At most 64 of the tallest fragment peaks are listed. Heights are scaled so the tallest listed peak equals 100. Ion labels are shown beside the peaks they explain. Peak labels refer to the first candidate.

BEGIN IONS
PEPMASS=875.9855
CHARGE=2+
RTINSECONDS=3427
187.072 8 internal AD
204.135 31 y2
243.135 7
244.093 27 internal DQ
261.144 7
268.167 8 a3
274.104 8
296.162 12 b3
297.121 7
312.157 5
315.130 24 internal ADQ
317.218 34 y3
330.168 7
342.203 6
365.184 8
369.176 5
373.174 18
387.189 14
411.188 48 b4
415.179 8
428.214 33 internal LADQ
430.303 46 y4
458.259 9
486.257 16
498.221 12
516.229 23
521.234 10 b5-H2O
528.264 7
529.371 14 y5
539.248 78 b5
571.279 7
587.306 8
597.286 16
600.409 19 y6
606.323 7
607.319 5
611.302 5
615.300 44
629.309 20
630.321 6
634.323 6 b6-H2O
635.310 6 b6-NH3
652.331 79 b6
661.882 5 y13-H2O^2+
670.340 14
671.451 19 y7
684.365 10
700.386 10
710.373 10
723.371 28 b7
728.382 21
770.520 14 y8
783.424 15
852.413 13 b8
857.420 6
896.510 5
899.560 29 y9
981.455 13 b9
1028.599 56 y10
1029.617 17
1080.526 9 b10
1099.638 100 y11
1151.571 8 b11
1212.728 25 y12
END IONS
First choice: [-17.0265]-QLADQLAEEVAAVIIGK (prob. 0.99)
Mass error: +3.0 ppm
Intensity explained: 67%
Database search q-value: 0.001
From protein: Electron transfer flavoprotein alpha subunit apoprotein (SAMN02745218_00591, A0A1M4UX23)
Protein positions: 29-45
Neutral mass: 1749.956 Da
Residues the ladder does not order: Q1-A3, G16-K17

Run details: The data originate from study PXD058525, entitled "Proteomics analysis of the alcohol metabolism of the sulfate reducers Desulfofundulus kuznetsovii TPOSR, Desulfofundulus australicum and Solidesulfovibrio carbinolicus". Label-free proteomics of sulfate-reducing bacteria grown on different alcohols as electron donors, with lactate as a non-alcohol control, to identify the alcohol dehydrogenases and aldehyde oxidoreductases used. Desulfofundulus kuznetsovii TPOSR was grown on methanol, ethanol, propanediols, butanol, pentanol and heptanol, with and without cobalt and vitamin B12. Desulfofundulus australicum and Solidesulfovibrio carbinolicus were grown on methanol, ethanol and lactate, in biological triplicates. Recorded for this sample: organism: Desulfofundulus kuznetsovii; strain: TPOSR; material: cells; genotype: wild type; treatment: electron donor: butanol; dose: 5 mM; medium: sulfate basal medium with cobalt and vitamin B12; time: mid-exponential phase; setting: 55 °C. Proteolysis: trypsin. Data were collected with HCD fragmentation on Orbitrap Exploris 480.